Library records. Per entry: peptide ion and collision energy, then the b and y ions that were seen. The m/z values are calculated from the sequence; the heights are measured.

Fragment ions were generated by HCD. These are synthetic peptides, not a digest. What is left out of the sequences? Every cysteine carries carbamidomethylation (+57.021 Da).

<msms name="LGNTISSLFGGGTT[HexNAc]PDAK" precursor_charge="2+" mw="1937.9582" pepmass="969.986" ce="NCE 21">
<MZ>147.113 218.150 386.203 430.230 499.287 586.320 673.352 734.357 786.436 892.426 933.504 949.447 990.525 1006.469 1047.547 1104.568 1153.537 1205.616 1266.621 1353.653 1440.685 1509.743</MZ>
<h>7 27 10 100 56 14 7 21 33 20 49 28 23 89 8 7 81 6 21 20 55 8</h>
<label>"y(1)" "y(2)" "b(4)" "y(4)" "b(5)" "b(6)" "b(7)" "y(5)" "b(8)" "y(7)" "b(9)" "y(8)" "b(10)" "y(9)" "b(11)" "b(12)" "y(10)" "b(13)" "y(11)" "y(12)" "y(13)" "b(14)"</label>
</msms>

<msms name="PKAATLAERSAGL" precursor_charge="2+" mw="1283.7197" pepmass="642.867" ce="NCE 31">
<MZ>132.102 189.123 226.155 297.192 368.229 469.277 503.294 548.809 577.320 582.361 594.341 632.336 653.398 703.373 782.441 816.457 917.505 988.542 1059.579 1187.674</MZ>
<h>2 5 54 27 15 7 9 15 6 11 38 12 5 27 3 26 35 40 100 10</h>
<label>"y(1)" "y(2)" "b(2)" "b(3)" "b(4)" "b(5)" "y(5)" "b(11)(2+)" "b(12)(2+)" "b(6)" "y(12)(2+)" "y(6)" "b(7)" "y(7)" "b(8)" "y(8)" "y(9)" "y(10)" "y(11)" "y(12)"</label>
</msms>

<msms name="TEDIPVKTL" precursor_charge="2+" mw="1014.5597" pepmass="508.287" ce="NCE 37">
<MZ>132.102 231.098 233.150 279.186 346.124 361.245 459.209 460.313 557.366 670.450 785.477</MZ>
<h>6 58 10 4 100 48 1 5 41 4 2</h>
<label>"y(1)" "b(2)" "y(2)" "y(5)(2+)" "b(3)" "y(3)" "b(4)" "y(4)" "y(5)" "y(6)" "y(7)"</label>
</msms>

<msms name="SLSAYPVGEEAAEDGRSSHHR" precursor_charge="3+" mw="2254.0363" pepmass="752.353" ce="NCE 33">
<MZ>175.119 201.123 288.155 312.178 359.193 418.715 522.256 536.269 611.787 623.301 676.309 740.830 769.341 818.875 836.423 867.401 948.933 951.450 984.451 1027.967</MZ>
<h>15 15 7 3 3 9 1 2 5 2 7 2 18 8 10 100 16 1 7 25</h>
<label>"y(1)" "b(2)" "b(3)" "y(2)" "b(4)" "y(7)(2+)" "b(5)" "y(4)" "y(11)(2+)" "y(5)" "y(12)(2+)" "y(13)(2+)" "y(14)(2+)" "y(15)(2+)" "y(7)" "y(16)(2+)" "y(17)(2+)" "y(8)" "y(18)(2+)" "y(19)(2+)"</label>
</msms>

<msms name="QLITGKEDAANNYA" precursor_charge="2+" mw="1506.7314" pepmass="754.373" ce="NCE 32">
<MZ>242.150 253.118 355.234 367.161 456.282 571.296 628.318 885.468 1027.542 1052.464 1153.512 1255.628 1266.596</MZ>
<h>100 44 46 8 8 7 6 5 16 14 29 12 22</h>
<label>"b(2)" "y(2)" "b(3)" "y(3)" "b(4)" "b(11)(2+)" "b(12)(2+)" "b(8)" "b(10)" "y(10)" "y(11)" "b(12)" "y(12)"</label>
</msms>

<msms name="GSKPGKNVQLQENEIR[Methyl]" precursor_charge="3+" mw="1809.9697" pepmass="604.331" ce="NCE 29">
<MZ>145.061 189.135 216.134 273.156 302.219 401.706 431.261 448.751 458.248 505.293 545.304 555.325 569.322 669.368 674.347 692.881 721.392 755.386 768.436 769.918 802.405 833.965 896.495 915.489 1009.579 1043.548 1142.616 1256.659</MZ>
<h>2 4 4 4 8 2 1 4 2 4 10 2 2 1 18 2 5 3 2 100 21 2 3 17 2 7 2 2</h>
<label>"b(2)" "y(1)" "y(3)(2+)" "b(3)" "y(2)" "y(6)(2+)" "y(3)" "b(9)(2+)" "y(7)(2+)" "b(10)(2+)" "y(4)" "b(6)" "b(11)(2+)" "b(7)" "y(5)" "y(11)(2+)" "y(12)(2+)" "b(14)(2+)" "b(8)" "y(13)(2+)" "y(6)" "y(14)(2+)" "b(9)" "y(7)" "b(10)" "y(8)" "y(9)" "y(10)"</label>
</msms>

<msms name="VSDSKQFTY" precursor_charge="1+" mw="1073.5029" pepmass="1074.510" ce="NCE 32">
<MZ>182.081 187.108 283.129 302.135 389.167 517.262 558.256 645.320 686.351 773.383 792.389 888.410 893.436 975.442</MZ>
<h>2 9 9 18 30 32 3 100 12 10 44 4 18 2</h>
<label>"y(1)" "b(2)" "y(2)" "b(3)" "b(4)" "b(5)" "y(4)" "b(6)" "y(5)" "y(6)" "b(7)" "y(7)" "b(8)" "y(8)"</label>
</msms>

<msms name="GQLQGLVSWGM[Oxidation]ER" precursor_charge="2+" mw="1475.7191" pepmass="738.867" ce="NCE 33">
<MZ>175.119 186.087 299.171 304.162 427.230 451.197 484.251 508.218 589.785 597.336 646.327 694.298 696.404 781.330 880.398 993.482 1050.504 1178.562 1291.646</MZ>
<h>12 100 47 4 2 3 4 23 2 5 1 20 2 71 47 12 56 18 8</h>
<label>"y(1)" "b(2)" "b(3)" "y(2)" "b(4)" "y(3)" "b(5)" "y(4)" "y(10)(2+)" "b(6)" "y(11)(2+)" "y(5)" "b(7)" "y(6)" "y(7)" "y(8)" "y(9)" "y(10)" "y(11)"</label>
</msms>

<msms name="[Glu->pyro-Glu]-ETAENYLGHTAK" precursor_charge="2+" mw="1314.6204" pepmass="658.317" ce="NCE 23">
<MZ>147.113 213.087 218.150 284.124 319.198 395.216 413.167 452.238 456.257 499.222 513.278 516.759 527.210 552.278 602.801 626.362 690.273 789.425 803.357 860.378 903.468 997.437 1032.511 1098.485 1169.522</MZ>
<h>21 2 20 8 34 1 25 31 19 5 100 27 35 25 2 71 71 36 6 2 30 10 4 8 9</h>
<label>"y(1)" "b(2)" "y(2)" "b(3)" "y(3)" "y(7)(2+)" "b(4)" "y(8)(2+)" "y(4)" "b(9)(2+)" "y(5)" "y(9)(2+)" "b(5)" "y(10)(2+)" "y(11)(2+)" "y(6)" "b(6)" "y(7)" "b(7)" "b(8)" "y(8)" "b(9)" "y(9)" "b(10)" "b(11)"</label>
</msms>

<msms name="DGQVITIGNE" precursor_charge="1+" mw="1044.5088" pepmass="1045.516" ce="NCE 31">
<MZ>148.060 173.056 262.103 301.114 319.125 400.183 432.209 513.267 533.257 614.314 646.341 727.398</MZ>
<h>3 4 5 100 17 93 7 17 11 22 7 3</h>
<label>"y(1)" "b(2)" "y(2)" "b(3)" "y(3)" "b(4)" "y(4)" "b(5)" "y(5)" "b(6)" "y(6)" "b(7)"</label>
</msms>

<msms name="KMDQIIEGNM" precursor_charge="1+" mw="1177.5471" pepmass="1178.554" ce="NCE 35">
<MZ>260.143 264.101 321.123 375.170 450.165 503.228 563.249 616.312 676.333 729.396 804.392 858.439 915.460 1029.503</MZ>
<h>8 6 3 27 4 33 8 100 2 54 2 31 9 10</h>
<label>"b(2)" "y(2)" "y(3)" "b(3)" "y(4)" "b(4)" "y(5)" "b(5)" "y(6)" "b(6)" "y(7)" "b(7)" "b(8)" "b(9)"</label>
</msms>

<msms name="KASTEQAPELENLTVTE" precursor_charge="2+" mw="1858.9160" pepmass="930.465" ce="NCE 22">
<MZ>148.060 200.139 249.108 287.171 348.177 388.219 449.224 517.262 562.308 592.793 645.320 649.815 676.351 706.357 716.357 756.881 805.394 806.415 813.410 856.939 918.478 942.453 1055.537 1144.573 1184.579 1215.610 1298.622 1343.669 1411.706 1512.754 1611.822</MZ>
<h>8 4 75 4 25 4 25 10 6 10 23 40 8 65 100 83 8 60 2 73 4 13 19 37 27 8 12 2 33 19 15</h>
<label>"y(1)" "b(2)" "y(2)" "b(3)" "y(3)" "b(4)" "y(4)" "b(5)" "y(5)" "b(11)(2+)" "b(6)" "b(12)(2+)" "y(6)" "b(13)(2+)" "b(7)" "b(14)(2+)" "y(7)" "b(15)(2+)" "b(8)" "b(16)(2+)" "y(8)" "b(9)" "b(10)" "y(10)" "b(11)" "y(11)" "b(12)" "y(12)" "b(13)" "b(14)" "b(15)"</label>
</msms>

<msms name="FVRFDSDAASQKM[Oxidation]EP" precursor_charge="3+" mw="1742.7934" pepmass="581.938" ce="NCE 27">
<MZ>116.071 245.113 247.144 333.174 368.171 376.690 392.149 403.245 403.689 434.203 469.722 505.241 520.244 548.757 612.786 648.302 665.341 676.833 735.334 749.336 750.351 752.373 806.371 814.872 867.400 938.437 1009.474 1096.506 1224.564 1352.659</MZ>
<h>91 2 3 2 15 3 3 4 6 27 30 12 15 7 3 12 10 5 40 2 17 6 33 100 48 46 29 6 11 6</h>
<label>"y(1)" "y(2)" "b(2)" "b(5)(2+)" "y(6)(2+)" "b(6)(2+)" "y(3)" "b(3)" "y(7)(2+)" "b(7)(2+)" "b(8)(2+)" "b(9)(2+)" "y(4)" "b(10)(2+)" "b(11)(2+)" "y(5)" "b(5)" "b(12)(2+)" "y(6)" "y(13)(2+)" "b(13)(2+)" "b(6)" "y(7)" "b(14)(2+)" "b(7)" "b(8)" "b(9)" "b(10)" "b(11)" "b(12)"</label>
</msms>

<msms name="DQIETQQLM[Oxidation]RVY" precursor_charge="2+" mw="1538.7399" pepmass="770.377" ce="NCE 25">
<MZ>182.081 244.093 281.150 357.177 437.251 486.219 527.771 584.286 587.267 630.306 648.834 679.840 697.370 715.326 825.429 843.384 953.487 956.468 1054.535 1103.504 1183.578 1259.605 1296.662</MZ>
<h>2 100 6 32 24 16 1 20 8 52 9 10 18 4 21 7 20 8 40 6 48 6 20</h>
<label>"y(1)" "b(2)" "y(2)" "b(3)" "y(3)" "b(4)" "y(8)(2+)" "y(4)" "b(5)" "b(10)(2+)" "y(10)(2+)" "b(11)(2+)" "y(5)" "b(6)" "y(6)" "b(7)" "y(7)" "b(8)" "y(8)" "b(9)" "y(9)" "b(10)" "y(10)"</label>
</msms>